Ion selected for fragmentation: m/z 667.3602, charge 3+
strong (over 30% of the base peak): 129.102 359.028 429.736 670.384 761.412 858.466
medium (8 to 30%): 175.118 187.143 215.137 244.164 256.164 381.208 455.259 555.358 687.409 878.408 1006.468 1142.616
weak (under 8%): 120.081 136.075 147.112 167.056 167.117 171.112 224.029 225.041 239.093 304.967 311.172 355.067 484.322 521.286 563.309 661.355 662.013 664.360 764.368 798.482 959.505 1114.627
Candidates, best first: {"RLTLADKENTPPTLSSTR": 0.99}
Precursor error: -5.5 ppm
Matched intensity: 64%
Bonds covered: 10 of 17
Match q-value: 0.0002
Source protein: Ribonucleoside-diphosphate reductase subunit M2 (Rrm2, P11157)
Residues: 24-41
Neutral mass: 1999.059 Da
Fragment annotation: y1 at 175.118 | LT-CO internal at 187.143 | LT internal at 215.137 | y7++ at 381.208 | y8++ at 429.736 | b8-H2O++ at 455.259 | b4 at 484.322 | b9++ at 521.286 | b5 at 555.358 | y5 at 563.309 | precursor-H2O+++ at 661.355 | y6 at 664.360 | b6 at 670.384 | y7 at 761.412 | b7 at 798.482 | y8 at 858.466 | y9 at 959.505 | b10 at 1142.616

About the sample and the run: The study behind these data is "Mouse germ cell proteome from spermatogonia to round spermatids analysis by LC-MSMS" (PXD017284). The material is from Mus musculus. Experimental condition: material: male germ cells; fraction: fraction 4. Proteolysis was carried out with trypsin. Which instrument and fragmentation? Q Exactive HF and HCD.